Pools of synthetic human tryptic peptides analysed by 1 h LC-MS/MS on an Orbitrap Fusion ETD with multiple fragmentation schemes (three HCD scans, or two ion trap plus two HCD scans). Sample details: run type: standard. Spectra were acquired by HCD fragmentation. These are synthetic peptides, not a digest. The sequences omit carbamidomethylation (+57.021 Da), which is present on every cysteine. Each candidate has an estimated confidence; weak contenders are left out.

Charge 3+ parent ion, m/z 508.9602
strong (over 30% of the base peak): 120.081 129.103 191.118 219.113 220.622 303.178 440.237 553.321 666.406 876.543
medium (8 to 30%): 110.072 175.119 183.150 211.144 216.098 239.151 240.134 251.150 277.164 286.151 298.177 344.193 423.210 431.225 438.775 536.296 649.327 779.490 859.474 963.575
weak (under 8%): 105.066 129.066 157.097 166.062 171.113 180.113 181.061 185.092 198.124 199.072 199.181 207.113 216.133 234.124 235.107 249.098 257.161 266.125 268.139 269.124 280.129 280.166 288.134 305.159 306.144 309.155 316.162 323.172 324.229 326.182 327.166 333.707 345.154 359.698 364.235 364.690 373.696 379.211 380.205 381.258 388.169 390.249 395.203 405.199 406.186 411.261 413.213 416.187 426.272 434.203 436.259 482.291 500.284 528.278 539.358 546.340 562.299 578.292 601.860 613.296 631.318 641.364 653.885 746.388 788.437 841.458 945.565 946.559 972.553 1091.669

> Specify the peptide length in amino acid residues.
13 residues long.

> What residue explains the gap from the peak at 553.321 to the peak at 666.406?
The step is 113.085; leucine or isoleucine (L/I) has residue mass 113.084 and matches it.

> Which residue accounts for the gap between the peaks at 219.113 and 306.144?
Spacing 87.031 -> serine (S), residue mass 87.032.

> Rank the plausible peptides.
1. AFSQKSPLIIHQR (almost certain)

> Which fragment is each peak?
110.072 = imm(H), 120.081 = imm(F), 157.097 = internal SP-CO, 175.119 = y1, 183.150 = internal PL-CO, 185.092 = internal SP, 191.118 = a2, 198.124 = internal KS-H2O, 207.113 = internal FS-CO, 211.144 = internal PL, 216.098 = internal SQ, 216.133 = internal KS, 219.113 = b2, 220.622 = y3²⁺, 235.107 = internal FS, 251.150 = internal IH, 257.161 = internal QK, 266.125 = internal HQ, 277.164 = y4²⁺, 280.166 = internal SPL-H2O, 286.151 = y2-NH3, 288.134 = b3-H2O, 298.177 = internal SPL, 303.178 = y2, 306.144 = b3, 316.162 = b6-H2O²⁺, 324.229 = internal PLI, 326.182 = internal SQK-H2O, 333.707 = y5²⁺, 344.193 = internal SQK, 364.235 = internal IIH, 364.690 = b7-H2O²⁺, 373.696 = b7²⁺, 379.211 = internal IHQ, 390.249 = y6²⁺, 411.261 = internal SPLI, 423.210 = y3-NH3, 426.272 = internal KSPL, 431.225 = internal SQKS, 434.203 = b4, 436.259 = y11³⁺, 438.775 = y7²⁺, 440.237 = y3, 482.291 = y8²⁺, 536.296 = y4-NH3, 546.340 = y9²⁺, 553.321 = y4, 562.299 = b5, 601.860 = y10-NH3²⁺, 631.318 = b6-H2O, 649.327 = b6, 653.885 = y11²⁺, 666.406 = y5, 746.388 = b7, 779.490 = y6, 841.458 = b8-H2O, 859.474 = b8, 876.543 = y7, 945.565 = y8-H2O, 963.575 = y8, 972.553 = b9, 1091.669 = y9